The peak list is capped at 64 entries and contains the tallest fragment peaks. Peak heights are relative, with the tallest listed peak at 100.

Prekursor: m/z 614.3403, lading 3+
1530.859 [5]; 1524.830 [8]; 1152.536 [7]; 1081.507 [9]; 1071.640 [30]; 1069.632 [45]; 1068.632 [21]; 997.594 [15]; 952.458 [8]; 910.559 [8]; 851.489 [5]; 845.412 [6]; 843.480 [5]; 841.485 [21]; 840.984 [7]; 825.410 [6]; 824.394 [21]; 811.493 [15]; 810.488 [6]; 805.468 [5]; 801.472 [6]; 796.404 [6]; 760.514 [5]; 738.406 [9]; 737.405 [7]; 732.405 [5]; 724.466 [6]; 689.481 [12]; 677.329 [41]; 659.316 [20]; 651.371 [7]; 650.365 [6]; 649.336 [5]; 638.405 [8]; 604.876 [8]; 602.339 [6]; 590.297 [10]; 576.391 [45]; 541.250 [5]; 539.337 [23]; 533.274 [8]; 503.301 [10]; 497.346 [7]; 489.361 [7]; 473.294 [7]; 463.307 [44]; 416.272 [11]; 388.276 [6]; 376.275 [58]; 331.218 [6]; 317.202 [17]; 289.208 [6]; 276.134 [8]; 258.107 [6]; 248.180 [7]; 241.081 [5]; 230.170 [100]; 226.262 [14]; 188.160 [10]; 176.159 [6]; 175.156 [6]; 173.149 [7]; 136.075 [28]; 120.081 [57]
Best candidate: [+229.1629]-TSDGSFQEAIISK[+229.1629] (prob. 99%)
Mods: a TMT 6/10/11-plex tag on the N-terminus and a TMT 6/10/11-plex tag on K13
Molecular formula: C75[13C]8H135N17[15N]2O27
Calculated mass: 1839.9984 Da
Backbone bonds with an ion: 11 of 12
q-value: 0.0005
Protein: AT-rich interactive domain-containing protein 4A (ARID4A, P29374)
Protein's organism: Homo sapiens
Precursor neutral mass: 1839.999 Da
Peak identities: 376.275 y1+; 463.307 y2+; 576.391 y3+; 689.481 y4+; 760.514 y5+; 331.218 b1+; 533.274 b3+; 590.297 b4+; 677.329 b5+; 824.394 b6+; 952.458 b7+; 1081.507 b8+; 1152.536 b9+; 659.316 b5-H2O+; 649.336 a5+; 796.404 a6+; 120.081 immonium F; 230.170 whole tag

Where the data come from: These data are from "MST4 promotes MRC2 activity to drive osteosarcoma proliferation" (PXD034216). Source species: Homo sapiens. Sample conditions: strain: SaOS-2; material: osteosarcoma cells; tmt mix: MST4 overexpression and empty vector control, three replicates each. Digestion: trypsin. MS/MS on Orbitrap Fusion, fragmentation by HCD.